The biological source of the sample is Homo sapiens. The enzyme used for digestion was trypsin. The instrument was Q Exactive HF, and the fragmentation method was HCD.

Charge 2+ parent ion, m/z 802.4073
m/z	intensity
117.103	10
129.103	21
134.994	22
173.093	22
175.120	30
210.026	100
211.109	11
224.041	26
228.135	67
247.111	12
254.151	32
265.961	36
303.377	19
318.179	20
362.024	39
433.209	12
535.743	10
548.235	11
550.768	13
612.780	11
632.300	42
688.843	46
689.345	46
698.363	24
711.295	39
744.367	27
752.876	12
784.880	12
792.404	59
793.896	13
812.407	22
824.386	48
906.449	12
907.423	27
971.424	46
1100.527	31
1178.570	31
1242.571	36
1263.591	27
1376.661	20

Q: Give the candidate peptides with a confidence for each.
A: VQIYH[Carbamidomethyl]NPTANSFR - 0.90

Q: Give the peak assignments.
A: int. TA = 173.093 | y1 = 175.120 | b2-NH3 = 211.109 | b2 = 228.135 | y9^2 = 550.768 | y10^2 = 632.300 | y11^2 = 688.843 | y11^2 iso1 = 689.345 | b5 = 698.363 | y12^2 = 752.876 | y7 = 792.404 | precursor-NH3^2 = 793.896 | b6 = 812.407 | y8 = 906.449 | y9 = 1100.527 | b10-NH3 = 1178.570 | y10 = 1263.591

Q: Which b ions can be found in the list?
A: b2, b5 and b6.

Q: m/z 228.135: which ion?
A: The signal at m/z 228.135 corresponds to b2, namely the first 2 residues (VQ), charge 1+.

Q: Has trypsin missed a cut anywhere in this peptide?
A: There are none.